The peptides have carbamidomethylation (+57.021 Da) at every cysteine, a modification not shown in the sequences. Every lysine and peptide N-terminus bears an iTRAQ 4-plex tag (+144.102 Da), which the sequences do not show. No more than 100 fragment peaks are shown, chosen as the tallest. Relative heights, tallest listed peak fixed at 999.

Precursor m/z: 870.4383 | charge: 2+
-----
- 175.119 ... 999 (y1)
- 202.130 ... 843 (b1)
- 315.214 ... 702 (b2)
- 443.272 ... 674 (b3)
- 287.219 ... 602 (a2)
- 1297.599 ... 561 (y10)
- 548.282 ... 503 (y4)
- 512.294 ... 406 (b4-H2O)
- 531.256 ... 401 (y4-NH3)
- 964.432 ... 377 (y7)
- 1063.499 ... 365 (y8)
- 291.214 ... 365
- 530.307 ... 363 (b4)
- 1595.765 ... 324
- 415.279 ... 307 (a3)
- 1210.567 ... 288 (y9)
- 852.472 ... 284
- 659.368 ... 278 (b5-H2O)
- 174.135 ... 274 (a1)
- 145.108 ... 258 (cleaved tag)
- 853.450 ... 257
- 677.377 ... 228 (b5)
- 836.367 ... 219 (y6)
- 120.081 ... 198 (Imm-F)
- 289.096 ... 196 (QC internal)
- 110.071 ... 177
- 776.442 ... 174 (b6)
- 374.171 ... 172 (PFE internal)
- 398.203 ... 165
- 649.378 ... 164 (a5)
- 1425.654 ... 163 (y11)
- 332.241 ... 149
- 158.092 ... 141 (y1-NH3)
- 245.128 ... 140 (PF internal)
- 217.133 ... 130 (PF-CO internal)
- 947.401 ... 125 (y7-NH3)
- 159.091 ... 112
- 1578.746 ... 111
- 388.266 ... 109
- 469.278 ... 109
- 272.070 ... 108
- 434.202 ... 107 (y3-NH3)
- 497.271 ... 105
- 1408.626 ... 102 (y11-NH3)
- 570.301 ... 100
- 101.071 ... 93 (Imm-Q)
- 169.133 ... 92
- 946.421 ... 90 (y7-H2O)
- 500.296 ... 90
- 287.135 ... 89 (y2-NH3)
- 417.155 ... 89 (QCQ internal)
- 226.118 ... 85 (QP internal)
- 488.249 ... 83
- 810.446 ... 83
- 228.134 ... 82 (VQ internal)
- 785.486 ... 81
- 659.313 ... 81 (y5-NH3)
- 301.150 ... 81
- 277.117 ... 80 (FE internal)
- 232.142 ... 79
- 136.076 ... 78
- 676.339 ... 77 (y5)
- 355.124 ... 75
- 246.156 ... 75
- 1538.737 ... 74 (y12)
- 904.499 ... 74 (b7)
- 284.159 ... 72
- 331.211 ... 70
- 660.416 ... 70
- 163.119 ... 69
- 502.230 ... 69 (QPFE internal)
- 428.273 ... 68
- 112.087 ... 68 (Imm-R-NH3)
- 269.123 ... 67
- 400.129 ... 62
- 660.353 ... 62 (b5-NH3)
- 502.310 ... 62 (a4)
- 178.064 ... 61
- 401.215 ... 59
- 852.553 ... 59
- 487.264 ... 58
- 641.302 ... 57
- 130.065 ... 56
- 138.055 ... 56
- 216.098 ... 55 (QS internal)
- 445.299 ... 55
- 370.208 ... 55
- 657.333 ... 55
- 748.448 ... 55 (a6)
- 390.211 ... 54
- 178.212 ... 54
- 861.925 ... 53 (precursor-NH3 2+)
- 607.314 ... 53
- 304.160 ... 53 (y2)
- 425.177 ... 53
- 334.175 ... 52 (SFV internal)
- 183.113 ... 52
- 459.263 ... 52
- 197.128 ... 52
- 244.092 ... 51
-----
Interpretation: GLQSFVQCQPFER
ID confidence: 99%
Modifications: only the fixed ones
Formula: C74[13C]3H118N21[15N]O22S
Calculated mass: 1738.8583 Da
Mass error: +2.2 ppm
Explained intensity: 71%
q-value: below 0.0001
Protein's organism: Mus musculus

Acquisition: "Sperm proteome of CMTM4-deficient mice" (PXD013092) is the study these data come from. The sample under study is from Mus musculus. Experimental condition: material: sperm; itraq mix: Cmtm4 knockout and wild type. Protease for the digest: trypsin. Tandem mass spectra were obtained on Q Exactive.